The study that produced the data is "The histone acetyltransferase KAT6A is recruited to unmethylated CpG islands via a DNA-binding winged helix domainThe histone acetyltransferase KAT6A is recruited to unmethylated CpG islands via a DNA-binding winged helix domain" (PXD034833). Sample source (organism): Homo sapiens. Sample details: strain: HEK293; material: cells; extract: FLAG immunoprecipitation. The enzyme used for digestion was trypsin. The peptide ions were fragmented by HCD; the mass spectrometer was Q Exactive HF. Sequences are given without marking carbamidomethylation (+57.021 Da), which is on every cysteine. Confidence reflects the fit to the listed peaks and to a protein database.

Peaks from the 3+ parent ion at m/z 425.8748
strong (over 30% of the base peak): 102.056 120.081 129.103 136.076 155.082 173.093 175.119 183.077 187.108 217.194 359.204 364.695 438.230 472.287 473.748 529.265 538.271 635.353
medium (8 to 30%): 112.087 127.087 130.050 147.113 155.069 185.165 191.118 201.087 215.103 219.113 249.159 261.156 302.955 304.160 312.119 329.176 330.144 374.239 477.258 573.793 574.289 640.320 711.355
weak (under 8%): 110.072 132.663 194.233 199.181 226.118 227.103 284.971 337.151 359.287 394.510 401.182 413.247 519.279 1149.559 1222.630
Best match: EAEAFAYYRR
Assignment confidence: 99%
Mods: none; Chemical formula: C58H82N16O17; Calculated mass: 1274.6044 Da; Error: -1.4 ppm; Explained intensity: 58%; Cleavages seen: 7 of 9; Measured neutral mass: 1274.603 Da
Fragment ions:
y1 175.119
y4 2+ 329.176
y5 2+ 364.695
y6 2+ 438.230
y7 2+ 473.748
y8 2+ 538.271
y9 2+ 573.793
b2 201.087
y3-NH3 477.258
y4-NH3 640.320
y5-NH3 711.355
y8-H2O 2+ 529.265
b2-H2O 183.077
b3-H2O 312.119
a1 102.056
a2 173.093
int(AF-CO) 191.118
int(AF) 219.113
immonium R-NH3 112.087
immonium F 120.081
immonium Y 136.076
y9 2+ isotope 574.289